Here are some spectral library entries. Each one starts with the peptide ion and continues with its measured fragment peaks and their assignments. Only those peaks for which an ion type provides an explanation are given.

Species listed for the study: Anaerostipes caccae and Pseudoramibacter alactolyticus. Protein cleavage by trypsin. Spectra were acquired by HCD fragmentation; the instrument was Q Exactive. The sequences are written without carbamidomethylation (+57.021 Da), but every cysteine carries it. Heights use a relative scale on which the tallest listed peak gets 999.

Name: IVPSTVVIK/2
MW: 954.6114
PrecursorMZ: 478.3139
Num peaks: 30
70.066 456 Imm-P
72.081 407 Imm-V
74.061 19 Imm-T
84.081 70 Imm-K-17
86.097 999 Imm-L/I
129.102 75 y_1-18
130.086 86 y_1-17
147.113 144 y_1
157.098 70 int. PS-28
167.082 19 int. PS-18
185.092 58 int. PS
185.165 824 a_2
201.123 26 int. TV
213.160 224 b_2
260.196 82 y_2
268.128 65 int. PST-18
270.144 16 int. STV-18
286.139 69 int. PST
288.154 26 int. STV
359.265 93 y_3
372.236 382 y_7^2
385.208 179 int. VPST
387.221 31 int. STVV
458.328 35 y_4
484.276 240 int. PSTVV
559.383 79 y_5
569.369 17 a_6
597.358 64 b_6
646.415 209 y_6
743.465 515 y_7
Confidence: high

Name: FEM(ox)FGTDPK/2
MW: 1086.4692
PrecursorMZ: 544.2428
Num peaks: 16
84.045 142 Imm-E-18
84.081 410 Imm-K-17
102.055 137 Imm-E
120.081 999 Imm-F
129.103 465 y_1-18
130.087 297 y_1-17
147.113 359 y_1
226.154 111 y_2-18
244.166 977 y_2
249.124 271 a_2
277.118 197 b_2
424.152 152 b_3
517.260 132 y_5
664.326 123 y_6
747.369 87 y_7-64
811.366 89 y_7
Confidence: high

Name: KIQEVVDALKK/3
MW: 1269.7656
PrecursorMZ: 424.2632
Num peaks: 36
88.040 66 Imm-D
101.071 82 Imm-Q
101.108 52 a_1
102.055 79 Imm-E
129.102 999 y_1-18
130.086 172 y_1-17
147.113 243 y_1
224.176 32 b_2-18
230.168 69 y_4^2
242.186 141 b_2
250.148 61 b_4^2
257.197 45 y_2-18
258.182 33 y_2-17
275.209 221 y_2
286.140 114 int. VDA
287.682 58 y_5^2
300.156 38 int. DAL
353.217 86 b_3-17
357.176 194 int. QEV
370.245 87 b_3
371.191 40 int. IQE
388.291 100 y_3
418.585 29 precursor-17^3
456.245 31 int. QEVV
459.329 147 y_4
481.274 68 b_4-18
482.261 114 b_4-17
499.288 347 b_4
556.343 47 y_5-18
570.358 98 a_5
574.357 559 y_5
580.349 43 b_5-18
581.329 67 b_5-17
598.353 312 b_5
673.429 221 y_6
812.446 40 b_7
Confidence: high

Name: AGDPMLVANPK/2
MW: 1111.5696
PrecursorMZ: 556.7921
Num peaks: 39
84.081 178 Imm-K-17
86.097 999 Imm-L/I
87.056 38 Imm-N
88.040 53 Imm-D
101.071 128 a_2
104.053 91 Imm-M
129.066 180 b_2
129.102 149 y_1-18
130.086 47 y_1-17
143.118 40 int. VA-28
147.113 100 y_1
171.113 55 int. VA
185.092 82 int. DP-28
185.164 24 int. LV-28
201.105 275 int. PM-28
213.087 89 int. DP
213.160 27 int. LV
226.154 48 y_2-18
229.100 265 int. PM
244.092 170 b_3
244.165 301 y_2
245.131 34 int. ML
270.109 22 int. GDP
285.155 32 int. VAN
341.181 59 y_3-17
342.182 101 int. PML
344.127 37 int. DPM
358.207 112 y_3
412.217 45 y_4-17
429.246 191 y_4
435.249 256 y_8^2
441.253 36 int. PMLV
457.211 22 int. DPML
472.184 31 b_5
528.313 279 y_5
585.266 36 b_6
641.397 424 y_6
772.438 247 y_7
869.492 186 y_8
Confidence: high

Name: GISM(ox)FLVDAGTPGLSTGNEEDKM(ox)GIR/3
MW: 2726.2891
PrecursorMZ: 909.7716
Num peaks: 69
187.071 49 int. DA
235.075 180 int. SM(ox)
240.134 118 b_3-18
244.094 46 int. NE
258.145 97 b_3
261.160 64 int. FL
267.117 49 int. M(ox)F-28
268.166 67 int. PGL
295.110 73 int. M(ox)F
345.139 60 int. DAGT
345.227 46 y_3
355.199 45 int. PGLS
382.142 290 int. SM(ox)F
387.172 100 b_4-18
405.180 64 b_4
408.194 101 int. M(ox)FL
488.254 116 b_5-64
492.261 50 y_4
495.230 84 int. ISM(ox)F
524.253 108 a_5
534.241 111 b_5-18
552.248 170 b_5
556.357 61 y_5-64
601.337 98 b_6-64
620.361 144 y_5
637.340 108 a_6
647.328 54 b_6-18
665.332 71 b_6
671.387 43 y_6-64
676.812 72 y_12^2
735.380 96 y_6
736.402 52 a_7
761.861 60 y_14^2
764.404 59 b_7
778.391 395 y_15-64^2
801.378 62 y_15-18^2
801.881 83 y_15-17^2
802.386 90 y_15-17^2 isotope
810.389 999 y_15^2
828.910 46 y_16-64^2
857.424 59 y_17-64^2
860.916 117 y_16^2
864.428 70 y_7
880.421 91 y_17-18^2
889.420 242 y_17^2
892.945 76 y_18-64^2
915.940 62 y_18-18^2
924.942 243 y_18^2
950.464 146 b_9
973.459 87 y_19-18^2
982.460 351 y_19^2
993.477 43 y_8
999.992 98 y_20-64^2
1022.978 61 y_20-18^2
1031.994 380 y_20^2
1079.536 50 y_21-18^2
1088.539 222 y_21^2
1100.536 74 y_10-64
1153.565 44 y_22-17^2
1162.068 139 y_22^2
1164.530 179 y_10
1265.565 146 y_11
1288.610 154 y_12-64
1352.615 316 y_12
1458.724 54 y_14-64
1465.693 58 y_13
1522.716 94 y_14
1555.775 256 y_15-64
1619.774 513 y_15
Confidence: high